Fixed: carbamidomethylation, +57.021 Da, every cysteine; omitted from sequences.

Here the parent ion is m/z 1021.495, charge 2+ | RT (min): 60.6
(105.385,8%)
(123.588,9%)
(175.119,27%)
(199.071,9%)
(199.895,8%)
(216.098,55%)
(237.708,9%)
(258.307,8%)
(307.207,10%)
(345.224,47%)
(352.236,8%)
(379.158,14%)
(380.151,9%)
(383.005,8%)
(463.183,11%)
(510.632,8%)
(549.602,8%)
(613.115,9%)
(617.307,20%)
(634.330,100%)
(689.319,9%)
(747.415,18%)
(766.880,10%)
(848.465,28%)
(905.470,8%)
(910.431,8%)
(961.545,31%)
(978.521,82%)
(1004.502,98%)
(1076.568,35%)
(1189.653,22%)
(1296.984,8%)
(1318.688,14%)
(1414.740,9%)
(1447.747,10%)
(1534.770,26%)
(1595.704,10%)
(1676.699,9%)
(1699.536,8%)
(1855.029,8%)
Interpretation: TNYESEELDLTLPTNFR [0.99]
Calculated mass: 2040.9640 Da
Cleavages seen: 12 of 16
From protein: Lipopolysaccharide-responsive and beige-like anchor protein (LRBA, P50851)
Position in protein: 2251-2267
Protein's organism: Homo sapiens
Order taken from the database: T1-N2, P13-F16
Peak labels: y1 (175.119), y5 (634.330), y6 (747.415), y7 (848.465), y8 (961.545), y9 (1076.568), y10 (1189.653), y11 (1318.688), y12 (1447.747), y13 (1534.770), b2 (216.098), b3 (379.158), y5-NH3 (617.307), b2-NH3 (199.071)

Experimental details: Origin (species): Homo sapiens. Sample details: clinical group: histologically normal; time: adult; material: lung; extract: basic reversed-phase peptide fractionation; method: basic reversed-phase fractionation, LTQ Orbitrap Velos; fraction: 08. For these spectra the fragmentation method was HCD.